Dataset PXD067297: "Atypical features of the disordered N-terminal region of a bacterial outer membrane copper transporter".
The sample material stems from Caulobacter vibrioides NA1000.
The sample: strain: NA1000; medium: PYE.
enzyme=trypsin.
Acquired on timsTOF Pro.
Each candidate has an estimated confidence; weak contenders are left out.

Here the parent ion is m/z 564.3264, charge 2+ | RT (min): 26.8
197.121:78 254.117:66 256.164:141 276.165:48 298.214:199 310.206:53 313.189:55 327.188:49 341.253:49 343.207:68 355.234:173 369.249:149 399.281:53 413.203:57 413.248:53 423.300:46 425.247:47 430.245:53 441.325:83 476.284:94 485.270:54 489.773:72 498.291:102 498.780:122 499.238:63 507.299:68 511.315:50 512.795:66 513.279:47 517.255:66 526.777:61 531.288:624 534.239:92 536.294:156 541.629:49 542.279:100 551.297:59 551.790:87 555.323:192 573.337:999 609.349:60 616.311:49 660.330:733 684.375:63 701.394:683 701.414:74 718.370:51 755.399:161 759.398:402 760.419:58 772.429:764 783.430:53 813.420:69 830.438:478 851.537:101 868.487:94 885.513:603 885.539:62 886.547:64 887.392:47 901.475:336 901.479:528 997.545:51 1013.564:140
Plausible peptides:
  LLAAVETSAPR - 99%
Mods: none
Calculated mass: 1126.6346 Da
Error: +3.2 ppm
Matched intensity: 35%
Bonds covered: 7 of 10
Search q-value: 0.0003
Source protein: Cupin domain transcriptional regulator (CCNA_02073, A0A0H3C8W9)
Organism: Caulobacter vibrioides
Measured neutral mass: 1126.638 Da
Order not shown by the fragments: A9-R11
Fragment ions:
197.121 78 n/a
254.117 66 n/a
256.164 141 int(LAA)
276.165 48 n/a
298.214 199 b3
310.206 53 n/a
313.189 55 n/a
327.188 49 n/a
341.253 49 a4
343.207 68 y3
355.234 173 n/a
369.249 149 b4
399.281 53 n/a
413.203 57 n/a
413.248 53 n/a
423.300 46 n/a
425.247 47 n/a
430.245 53 y4
441.325 83 n/a
476.284 94 n/a
485.270 54 n/a
489.773 72 n/a
498.291 102 n/a
498.780 122 y10-H2O 2+
499.238 63 n/a
507.299 68 n/a
511.315 50 n/a
512.795 66 n/a
513.279 47 y5-H2O
517.255 66 n/a
526.777 61 n/a
531.288 624 y5
534.239 92 n/a
536.294 156 n/a
541.629 49 n/a
542.279 100 n/a
551.297 59 n/a
551.790 87 n/a
555.323 192 precursor-H2O 2+
573.337 999 n/a
609.349 60 n/a
616.311 49 n/a
660.330 733 y6
684.375 63 n/a
701.394 683 n/a
701.414 74 n/a
718.370 51 n/a
755.399 161 n/a
759.398 402 y7
760.419 58 n/a
772.429 764 n/a
783.430 53 n/a
813.420 69 y8-NH3
830.438 478 y8
851.537 101 n/a
868.487 94 n/a
885.513 603 n/a
885.539 62 n/a
886.547 64 n/a
887.392 47 n/a
901.475 336 y9
901.479 528 n/a
997.545 51 y10-NH3
1013.564 140 n/a
Likely also present: LQLAQPTVTR (2+), giving 276.165 = y2; 355.234 = b3; 476.284 = y4; 573.337 = y5; 701.394 = y6; 772.429 = y7; 885.513 = y8